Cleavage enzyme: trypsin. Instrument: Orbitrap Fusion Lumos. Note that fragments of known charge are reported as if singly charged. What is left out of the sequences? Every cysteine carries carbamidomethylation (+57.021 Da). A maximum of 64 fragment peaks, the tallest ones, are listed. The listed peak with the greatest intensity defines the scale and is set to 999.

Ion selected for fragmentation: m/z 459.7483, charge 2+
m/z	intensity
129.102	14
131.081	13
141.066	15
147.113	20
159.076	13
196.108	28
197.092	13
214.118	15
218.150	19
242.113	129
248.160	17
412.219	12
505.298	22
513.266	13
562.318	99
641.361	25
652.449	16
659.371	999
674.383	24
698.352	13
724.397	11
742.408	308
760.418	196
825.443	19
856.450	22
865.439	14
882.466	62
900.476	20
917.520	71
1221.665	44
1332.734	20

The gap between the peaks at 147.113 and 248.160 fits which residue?
The gap equals 101.047 and corresponds to threonine (T), which has a residue mass of 101.048.

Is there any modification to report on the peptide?
Modifications to report: none.

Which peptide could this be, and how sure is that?
GTTPGGSITK
Estimated probability: 0.99

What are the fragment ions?
129.102 -> y1-H2O | 131.081 -> a2 | 141.066 -> b2-H2O | 147.113 -> y1 | 159.076 -> b2 | 242.113 -> b3-H2O | 248.160 -> y2 | 412.219 -> internal PGGSI | 505.298 -> y5 | 513.266 -> internal PGGSIT | 562.318 -> y6 | 641.361 -> y7-H2O | 659.371 -> y7 | 742.408 -> y8-H2O | 760.418 -> y8